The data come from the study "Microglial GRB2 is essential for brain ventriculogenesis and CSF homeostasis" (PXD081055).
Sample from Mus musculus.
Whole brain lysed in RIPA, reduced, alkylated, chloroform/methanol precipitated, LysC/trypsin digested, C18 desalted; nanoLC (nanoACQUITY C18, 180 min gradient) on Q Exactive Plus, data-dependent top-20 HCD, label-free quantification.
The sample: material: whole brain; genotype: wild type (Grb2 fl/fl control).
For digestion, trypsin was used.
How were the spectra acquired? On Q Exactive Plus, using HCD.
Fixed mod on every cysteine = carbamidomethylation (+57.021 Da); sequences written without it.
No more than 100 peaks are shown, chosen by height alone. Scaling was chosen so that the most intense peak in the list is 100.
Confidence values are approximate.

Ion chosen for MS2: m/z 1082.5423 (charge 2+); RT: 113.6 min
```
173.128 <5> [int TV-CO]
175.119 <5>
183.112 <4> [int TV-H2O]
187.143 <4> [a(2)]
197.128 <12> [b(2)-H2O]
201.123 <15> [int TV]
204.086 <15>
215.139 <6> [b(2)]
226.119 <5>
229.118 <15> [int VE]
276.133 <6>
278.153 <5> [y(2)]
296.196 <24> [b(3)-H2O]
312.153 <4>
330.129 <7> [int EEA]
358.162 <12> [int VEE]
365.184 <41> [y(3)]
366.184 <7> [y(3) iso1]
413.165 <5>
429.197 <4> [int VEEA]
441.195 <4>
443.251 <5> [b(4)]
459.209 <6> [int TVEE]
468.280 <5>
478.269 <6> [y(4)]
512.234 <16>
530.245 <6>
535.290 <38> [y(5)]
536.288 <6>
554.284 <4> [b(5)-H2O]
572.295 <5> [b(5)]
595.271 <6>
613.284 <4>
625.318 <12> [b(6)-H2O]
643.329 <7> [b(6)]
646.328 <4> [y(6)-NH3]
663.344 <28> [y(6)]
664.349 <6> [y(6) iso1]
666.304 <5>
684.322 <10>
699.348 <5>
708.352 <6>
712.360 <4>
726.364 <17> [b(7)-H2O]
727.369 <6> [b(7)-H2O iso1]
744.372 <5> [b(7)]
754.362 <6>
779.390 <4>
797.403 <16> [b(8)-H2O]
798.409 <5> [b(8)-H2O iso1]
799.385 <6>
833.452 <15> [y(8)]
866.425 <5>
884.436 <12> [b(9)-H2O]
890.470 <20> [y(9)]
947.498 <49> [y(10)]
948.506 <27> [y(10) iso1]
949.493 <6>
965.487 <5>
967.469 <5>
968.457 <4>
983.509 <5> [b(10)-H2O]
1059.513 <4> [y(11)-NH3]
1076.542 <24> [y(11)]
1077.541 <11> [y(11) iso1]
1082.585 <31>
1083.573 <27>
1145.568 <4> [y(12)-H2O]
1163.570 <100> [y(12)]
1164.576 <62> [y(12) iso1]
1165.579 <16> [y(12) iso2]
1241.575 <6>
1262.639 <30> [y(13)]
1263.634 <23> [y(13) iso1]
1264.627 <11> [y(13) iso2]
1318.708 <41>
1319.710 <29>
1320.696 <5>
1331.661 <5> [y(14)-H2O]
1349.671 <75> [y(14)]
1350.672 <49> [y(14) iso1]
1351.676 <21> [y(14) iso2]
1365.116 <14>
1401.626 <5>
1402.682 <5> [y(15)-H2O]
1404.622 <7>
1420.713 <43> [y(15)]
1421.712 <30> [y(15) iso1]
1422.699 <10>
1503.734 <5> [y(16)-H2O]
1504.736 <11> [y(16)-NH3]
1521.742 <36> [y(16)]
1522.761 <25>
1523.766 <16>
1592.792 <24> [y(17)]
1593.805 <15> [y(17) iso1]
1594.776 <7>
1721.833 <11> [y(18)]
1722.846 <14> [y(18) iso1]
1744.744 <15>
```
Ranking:
1) LTVEEATASVSEGGGLQGISMK [firm]
PTMs: none
Molecular formula: C90H154N24O35S
Matched intensity: 73%
Bond coverage: 17 of 21
Taxon: Mus musculus
Measured neutral mass: 2163.070 Da